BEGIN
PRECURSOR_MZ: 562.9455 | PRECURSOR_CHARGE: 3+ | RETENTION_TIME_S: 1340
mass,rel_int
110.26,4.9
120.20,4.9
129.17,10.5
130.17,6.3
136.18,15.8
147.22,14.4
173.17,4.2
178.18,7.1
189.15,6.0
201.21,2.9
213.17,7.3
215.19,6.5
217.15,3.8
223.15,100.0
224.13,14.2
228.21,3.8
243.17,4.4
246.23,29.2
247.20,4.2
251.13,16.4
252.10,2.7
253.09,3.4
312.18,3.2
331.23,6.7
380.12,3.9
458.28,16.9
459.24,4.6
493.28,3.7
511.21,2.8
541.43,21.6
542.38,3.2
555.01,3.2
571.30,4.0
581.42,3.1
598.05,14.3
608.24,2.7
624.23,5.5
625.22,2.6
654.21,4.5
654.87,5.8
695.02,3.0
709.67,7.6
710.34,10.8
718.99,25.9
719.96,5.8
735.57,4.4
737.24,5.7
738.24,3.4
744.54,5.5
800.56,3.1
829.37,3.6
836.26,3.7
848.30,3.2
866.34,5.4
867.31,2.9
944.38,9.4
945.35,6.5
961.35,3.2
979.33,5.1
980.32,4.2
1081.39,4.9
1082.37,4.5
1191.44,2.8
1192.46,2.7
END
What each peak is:
  147.22 y1
  246.23 y2
  458.28 y4
  571.30 y5
  829.37 y7
  944.38 y8
  541.43 y9++
  598.05 y10++
  718.99 y12++
  800.56 y13++
  251.13 b2
  380.12 b3
  493.28 b4
  129.17 y1-H2O
  228.21 y2-H2O
  223.15 a2
  710.34 y12-NH3++ or y12-H2O++
  136.18 Y immonium
  459.24 y4 isotope
  945.35 y8 isotope
Candidate peptides:
1. SYEILHDEELPDVK (0.99)
Modified residues: none | Elemental formula: C75H115N17O27 | Theoretical neutral mass: 1685.8148 Da | Share of listed intensity explained: 61% | Backbone bonds with an ion: 11 of 13 | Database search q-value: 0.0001 | Protein's organism: Drosophila melanogaster | Measured neutral mass: 1685.815 Da | Order not fixed by the main ion series: P11-D12

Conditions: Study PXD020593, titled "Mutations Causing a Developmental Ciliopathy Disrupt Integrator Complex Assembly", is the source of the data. Organisms in this study: Drosophila melanogaster and Homo sapiens. Sample conditions: strain: S2. Protein digestion was performed with trypsin. Acquisition instrument: Orbitrap Fusion. Low-resolution MS/MS; allow 0.5 m/z on fragment masses.